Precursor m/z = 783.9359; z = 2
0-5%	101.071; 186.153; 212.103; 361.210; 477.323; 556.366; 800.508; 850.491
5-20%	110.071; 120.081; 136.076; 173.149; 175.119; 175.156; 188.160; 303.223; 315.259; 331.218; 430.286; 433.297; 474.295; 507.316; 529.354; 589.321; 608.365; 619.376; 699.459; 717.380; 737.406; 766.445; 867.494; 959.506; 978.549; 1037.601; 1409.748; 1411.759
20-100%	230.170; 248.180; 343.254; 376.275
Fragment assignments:
| m/z | ion |
|---|---|
| 376.275 | y1 |
| 507.316 | y2 |
| 608.365 | y3 |
| 737.406 | y4 |
| 850.491 | y5 |
| 978.549 | y6 |
| 343.254 | b1 |
| 474.295 | b2 |
| 589.321 | b3 |
| 717.380 | b4 |
| 959.506 | b6 |
| 315.259 | a1 |
| 101.071 | imm(Q) |
| 230.170 | tag ion |
Sequences that fit:
1. [+229.1629]-LMDQLETMK[+229.1629]	confident, 99%
Elemental formula: C62[13C]8H121N13[15N]2O20S2; Calculated mass: 1565.8563 Da; Matched intensity: 52%; Backbone bonds with an ion: 8 of 8; From protein: Vacuolar protein sorting-associated protein VTA1 homolog (VTA1, A0A669EX18); Location: 56-64

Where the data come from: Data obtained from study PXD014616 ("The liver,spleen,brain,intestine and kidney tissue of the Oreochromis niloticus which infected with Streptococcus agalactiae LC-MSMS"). Taxonomy: Oreochromis niloticus niloticus. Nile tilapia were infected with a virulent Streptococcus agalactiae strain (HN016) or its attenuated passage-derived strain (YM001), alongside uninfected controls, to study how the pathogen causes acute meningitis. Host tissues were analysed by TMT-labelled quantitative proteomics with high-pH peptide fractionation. Recorded for this sample: fraction: 10. The protease here was trypsin. The instrument in this experiment was Q Exactive; ions were fragmented by HCD.